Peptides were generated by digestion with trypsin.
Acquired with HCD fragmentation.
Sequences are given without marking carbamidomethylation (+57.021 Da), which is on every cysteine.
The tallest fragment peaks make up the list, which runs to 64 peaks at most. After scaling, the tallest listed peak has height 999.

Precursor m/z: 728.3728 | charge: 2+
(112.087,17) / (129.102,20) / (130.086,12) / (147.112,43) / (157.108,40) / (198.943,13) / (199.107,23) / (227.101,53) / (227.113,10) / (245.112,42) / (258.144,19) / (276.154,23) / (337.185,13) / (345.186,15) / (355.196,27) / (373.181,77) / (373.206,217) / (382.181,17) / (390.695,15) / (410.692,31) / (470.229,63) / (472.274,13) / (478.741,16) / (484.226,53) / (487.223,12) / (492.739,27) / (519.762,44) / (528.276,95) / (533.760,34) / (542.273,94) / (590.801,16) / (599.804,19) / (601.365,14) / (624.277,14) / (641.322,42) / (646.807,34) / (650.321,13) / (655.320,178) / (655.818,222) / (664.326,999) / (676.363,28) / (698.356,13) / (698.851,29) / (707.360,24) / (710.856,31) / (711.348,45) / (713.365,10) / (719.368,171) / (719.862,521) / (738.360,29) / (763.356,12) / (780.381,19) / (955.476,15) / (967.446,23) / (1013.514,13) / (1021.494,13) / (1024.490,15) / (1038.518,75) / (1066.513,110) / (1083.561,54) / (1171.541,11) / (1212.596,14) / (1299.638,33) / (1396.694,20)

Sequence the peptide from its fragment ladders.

Precursor (2+) at m/z 728.3728: neutral mass 1454.731 Da.

y fragments, read from the C-terminus, starting with one water and one proton (19.018):
y1 147.112: +128.094 = K
y2 276.154: +129.042 = E
y3 373.206: +97.052 = P
y4 472.274: +99.068 = V
y6 676.363: +204.089 = a mass that would fit F + G
y? 1083.561: +407.198 = a gap, left open
y? 1212.596: +129.035 = E
y? 1299.638: +87.042 = S
Last y ion to MH+: 156.10 = R

b ladder from the N-terminus, baseline proton = 1.007:
b? 373.181: +372.174 = tentatively W + W
b? 487.223: +114.042 = tentatively N, or G + G
b? 624.277: +137.054 = H
b? 780.381: +156.104 = R

Partial sequence: RSE<gap 114.042>HR<gap 204.089>VPEK.

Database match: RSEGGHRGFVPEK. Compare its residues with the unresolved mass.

GG weighs 114.043, for the gap of 114.042.
GF weighs 204.090, for the gap of 204.089.
Its calculated mass is 1454.738 Da, and the precursor gives 1454.731.

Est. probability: 99%
Fragment ions: 112.087 is immonium R-17; 129.102 is y1-18; 130.086 is y1-17; 147.112 is y1; 199.107 is int(PE-28); 227.101 is int(PE); 227.113 is b2-17; 258.144 is y2-18; 276.154 is y2; 345.186 is a3; 355.196 is y3-18; 373.181 is b3; 373.206 is y3; 382.181 is b7-17^2; 390.695 is b7^2; 410.692 is b8-17^2; 472.274 is y4; 484.226 is b9-17^2; 487.223 is b5; 492.739 is b9^2; 533.760 is b10-17^2; 542.273 is b10^2; 590.801 is b11^2; 624.277 is b6; 641.322 is y12-18^2; 646.807 is b12-17^2; 650.321 is y12^2; 655.320 is b12^2; 655.818 is b12^2+i; 676.363 is y6; 719.368 is prec-18^2; 719.862 is prec-17^2; 763.356 is b7-17; 780.381 is b7; 967.446 is b9-17; 1066.513 is b10-17; 1083.561 is y10; 1212.596 is y11; 1299.638 is y12